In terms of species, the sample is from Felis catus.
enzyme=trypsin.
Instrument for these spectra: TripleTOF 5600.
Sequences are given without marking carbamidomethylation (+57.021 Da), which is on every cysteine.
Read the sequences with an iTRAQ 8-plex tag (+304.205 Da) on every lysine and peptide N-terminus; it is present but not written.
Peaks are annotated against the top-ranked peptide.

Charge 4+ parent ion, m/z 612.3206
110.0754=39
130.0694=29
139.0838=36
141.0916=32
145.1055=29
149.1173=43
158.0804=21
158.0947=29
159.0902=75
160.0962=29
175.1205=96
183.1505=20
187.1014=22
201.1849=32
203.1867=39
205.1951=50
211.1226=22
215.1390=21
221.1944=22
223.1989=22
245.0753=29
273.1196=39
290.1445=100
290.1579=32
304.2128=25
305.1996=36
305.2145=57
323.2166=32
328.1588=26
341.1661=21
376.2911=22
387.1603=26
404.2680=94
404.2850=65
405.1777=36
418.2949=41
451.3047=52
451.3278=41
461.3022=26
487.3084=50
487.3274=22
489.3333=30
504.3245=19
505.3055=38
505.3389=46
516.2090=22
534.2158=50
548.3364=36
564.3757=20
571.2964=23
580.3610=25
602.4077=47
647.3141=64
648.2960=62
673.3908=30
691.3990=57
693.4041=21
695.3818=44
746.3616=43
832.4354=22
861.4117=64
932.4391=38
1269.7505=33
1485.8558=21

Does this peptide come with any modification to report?
None.

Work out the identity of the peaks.
290.1445 y2+; 175.1205 y1+; 159.0902 W immonium; 404.2850 b1+; 861.4117 y7+; 691.3990 b3+; 305.2145 intact tag; 534.2158 y4+; 746.3616 y6+; 273.1196 y2-NH3+; 932.4391 y8+; 405.1777 y3+; 673.3908 b3-H2O+; 158.0947 y1-NH3+; 387.1603 y3-H2O+; 487.3274 b2-H2O+; 376.2911 a1+; 516.2090 y4-H2O+; 693.4041 b6++

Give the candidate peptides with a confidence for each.
VTWFKDEADVLEDDR
Probability: 99%